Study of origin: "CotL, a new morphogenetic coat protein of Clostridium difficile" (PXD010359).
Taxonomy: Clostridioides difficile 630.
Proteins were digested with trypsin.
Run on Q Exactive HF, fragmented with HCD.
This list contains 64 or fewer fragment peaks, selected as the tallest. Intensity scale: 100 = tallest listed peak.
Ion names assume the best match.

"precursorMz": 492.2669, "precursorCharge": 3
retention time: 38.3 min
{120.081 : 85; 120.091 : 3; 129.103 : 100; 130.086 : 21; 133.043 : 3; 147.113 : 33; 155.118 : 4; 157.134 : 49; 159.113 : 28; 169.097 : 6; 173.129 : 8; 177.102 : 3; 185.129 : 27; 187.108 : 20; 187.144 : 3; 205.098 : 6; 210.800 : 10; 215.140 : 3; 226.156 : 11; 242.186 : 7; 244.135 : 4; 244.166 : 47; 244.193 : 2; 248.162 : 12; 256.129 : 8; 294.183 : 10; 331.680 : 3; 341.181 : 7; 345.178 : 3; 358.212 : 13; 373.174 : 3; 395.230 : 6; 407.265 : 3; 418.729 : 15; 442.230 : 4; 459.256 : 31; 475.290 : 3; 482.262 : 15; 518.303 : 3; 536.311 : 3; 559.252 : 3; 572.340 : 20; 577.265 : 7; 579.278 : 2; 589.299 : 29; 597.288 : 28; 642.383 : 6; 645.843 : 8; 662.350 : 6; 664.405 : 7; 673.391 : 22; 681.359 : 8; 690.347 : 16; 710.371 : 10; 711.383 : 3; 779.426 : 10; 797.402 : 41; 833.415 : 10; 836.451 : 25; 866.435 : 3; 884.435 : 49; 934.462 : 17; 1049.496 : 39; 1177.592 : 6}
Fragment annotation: y1 147.113, y2 244.166, y3 358.212, y4 459.256, y5 572.340, y6 673.391, y7 833.415, y8 934.462, y9 1049.496, y10 1177.592, y10++ 589.299, y11++ 645.843, y12++ 681.359, b2 185.129, b6 642.383, y1-H2O 129.103, y1-NH3 130.086, y2-H2O 226.156, y3-NH3 341.181, y4-NH3 442.230, a2 157.134, internal-KDT 345.178, immonium C(cam) 133.043
Sequence: LAIKDTC(+57.02)TLTNPK
Posterior probability: 99%
Precursor error: -4.9 ppm
Bond coverage: 12 of 12
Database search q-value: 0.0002
Species: Clostridioides difficile
Observed mass: 1473.779 Da
Likely also present: VSSIDSFTK (2+, m/z 492.26): b2 187.108, y2 248.162, y3 395.230, y4 482.262, y5 597.288, y6 710.371, y7 797.402, y8 884.435